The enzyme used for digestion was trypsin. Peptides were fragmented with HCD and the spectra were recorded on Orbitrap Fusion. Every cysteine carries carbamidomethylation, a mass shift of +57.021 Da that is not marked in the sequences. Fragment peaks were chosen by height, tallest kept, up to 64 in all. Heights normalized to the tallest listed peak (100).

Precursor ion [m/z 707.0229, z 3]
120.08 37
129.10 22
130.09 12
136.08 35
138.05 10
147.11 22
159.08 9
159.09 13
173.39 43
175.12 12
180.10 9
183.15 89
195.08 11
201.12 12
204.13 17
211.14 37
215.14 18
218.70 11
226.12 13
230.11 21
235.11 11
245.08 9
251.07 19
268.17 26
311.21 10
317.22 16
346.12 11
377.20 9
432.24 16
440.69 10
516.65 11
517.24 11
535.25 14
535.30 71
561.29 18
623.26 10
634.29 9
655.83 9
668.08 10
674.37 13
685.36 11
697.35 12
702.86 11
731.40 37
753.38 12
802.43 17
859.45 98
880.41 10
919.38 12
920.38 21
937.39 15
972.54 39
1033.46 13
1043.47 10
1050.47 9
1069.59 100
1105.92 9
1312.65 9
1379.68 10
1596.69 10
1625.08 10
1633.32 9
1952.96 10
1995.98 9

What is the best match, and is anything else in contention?
TQSAFSEEGLPIGAGLEDLGK
Assignment confidence: 0.99

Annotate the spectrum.
120.08 imm. F
129.10 y(1)-H2O
130.09 y(1)-NH3
147.11 y(1)
159.08 internal SA
183.15 internal LP-CO
204.13 y(2)
211.14 internal LP
230.11 b(2)
235.11 internal FS
245.08 internal ED
268.17 internal GLP
317.22 y(3)
346.12 internal SEE
432.24 y(4)
517.24 b(5)-H2O
535.25 b(5)
535.30 y(11)²⁺
561.29 y(5)
674.37 y(6)
731.40 y(7)
802.43 y(8)
859.45 y(9)
919.38 b(9)-H2O
937.39 b(9)
972.54 y(10)
1050.47 b(10)
1069.59 y(11)

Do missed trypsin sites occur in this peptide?
None.